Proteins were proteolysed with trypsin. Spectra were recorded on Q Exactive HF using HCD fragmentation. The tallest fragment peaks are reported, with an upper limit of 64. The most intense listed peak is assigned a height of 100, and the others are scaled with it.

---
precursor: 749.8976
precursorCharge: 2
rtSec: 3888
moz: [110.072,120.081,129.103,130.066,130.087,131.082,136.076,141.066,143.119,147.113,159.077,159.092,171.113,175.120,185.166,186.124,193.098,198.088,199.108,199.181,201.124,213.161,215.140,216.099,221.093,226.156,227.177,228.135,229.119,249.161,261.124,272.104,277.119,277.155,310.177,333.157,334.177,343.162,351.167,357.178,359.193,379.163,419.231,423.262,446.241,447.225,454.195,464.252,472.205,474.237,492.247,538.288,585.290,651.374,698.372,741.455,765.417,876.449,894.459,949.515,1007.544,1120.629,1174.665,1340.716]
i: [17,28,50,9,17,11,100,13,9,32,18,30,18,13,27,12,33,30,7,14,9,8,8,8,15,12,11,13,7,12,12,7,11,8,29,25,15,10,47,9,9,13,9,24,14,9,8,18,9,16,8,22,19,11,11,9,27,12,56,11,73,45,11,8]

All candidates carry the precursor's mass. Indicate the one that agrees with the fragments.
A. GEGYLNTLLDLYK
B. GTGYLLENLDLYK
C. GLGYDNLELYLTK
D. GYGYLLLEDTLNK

B. How many b and y ions does each candidate match? 5 for A, 14 for B, 3 for C and 2 for D.

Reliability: 0.99
Annotation: y1 (147.113) | y2 (310.177) | y3 (423.262) | y4 (538.288) | y5 (651.374) | y6 (765.417) | y7 (894.459) | y8 (1007.544) | y9 (1120.629) | y11 (1340.716) | b2 (159.077) | b3 (216.099) | b4 (379.163) | b5 (492.247) | y1-18 (129.103) | y1-17 (130.087) | y7-18 (876.449) | b2-18 (141.066) | b3-18 (198.088) | b5-18 (474.237) | a2 (131.082) | a4 (351.167) | a5 (464.252) | internal-GY-28 (193.098) | internal-LL-28 (199.181) | internal-LD-28 (201.124) | internal-GY (221.093) | internal-LL (227.177) | internal-NL (228.135) | internal-LD (229.119) | internal-YL-28 (249.161) | internal-YL (277.155) | internal-GYL (334.177) | internal-NLD (343.162) | internal-LEN (357.178) | internal-ENLD (472.205) | immonium Y (136.076)